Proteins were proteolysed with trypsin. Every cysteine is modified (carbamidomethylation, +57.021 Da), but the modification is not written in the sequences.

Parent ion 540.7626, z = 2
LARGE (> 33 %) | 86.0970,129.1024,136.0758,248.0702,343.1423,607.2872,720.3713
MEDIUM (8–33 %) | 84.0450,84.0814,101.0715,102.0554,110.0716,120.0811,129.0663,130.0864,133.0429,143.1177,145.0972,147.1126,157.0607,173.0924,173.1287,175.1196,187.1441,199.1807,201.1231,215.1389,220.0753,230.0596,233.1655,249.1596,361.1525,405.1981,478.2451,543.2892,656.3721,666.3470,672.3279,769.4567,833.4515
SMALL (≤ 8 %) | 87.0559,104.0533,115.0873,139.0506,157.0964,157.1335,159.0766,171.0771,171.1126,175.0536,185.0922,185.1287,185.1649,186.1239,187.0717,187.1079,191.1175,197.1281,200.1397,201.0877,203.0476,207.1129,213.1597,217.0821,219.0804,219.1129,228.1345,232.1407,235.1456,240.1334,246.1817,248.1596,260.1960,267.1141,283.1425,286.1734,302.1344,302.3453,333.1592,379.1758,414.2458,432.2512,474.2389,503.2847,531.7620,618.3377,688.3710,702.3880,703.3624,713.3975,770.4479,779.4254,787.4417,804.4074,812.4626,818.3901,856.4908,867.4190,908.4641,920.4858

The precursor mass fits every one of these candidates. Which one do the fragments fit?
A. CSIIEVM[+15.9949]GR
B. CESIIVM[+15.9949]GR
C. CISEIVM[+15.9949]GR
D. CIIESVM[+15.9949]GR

Choice A (CSIIEVM[+15.9949]GR).

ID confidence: 99%
Annotation:
| m/z | ion |
|---|---|
| 84.0450 | imm(E-H2O) |
| 86.0970 | imm(L/I) |
| 102.0554 | imm(E) |
| 104.0533 | imm(M) |
| 133.0429 | a1 |
| 175.1196 | y1 |
| 220.0753 | a2 |
| 230.0596 | b2-H2O |
| 232.1407 | y2 |
| 248.0702 | b2 |
| 333.1592 | a3 |
| 343.1423 | b3-H2O |
| 361.1525 | b3 |
| 379.1758 | y3 |
| 414.2458 | y4-CH4SO |
| 474.2389 | b4 |
| 478.2451 | y4 |
| 531.7620 | precursor-H2O^2+ |
| 543.2892 | y5-CH4SO |
| 607.2872 | y5 |
| 656.3721 | y6-CH4SO |
| 720.3713 | y6 |
| 769.4567 | y7-CH4SO |
| 833.4515 | y7 |
| 856.4908 | y8-CH4SO |
| 920.4858 | y8 |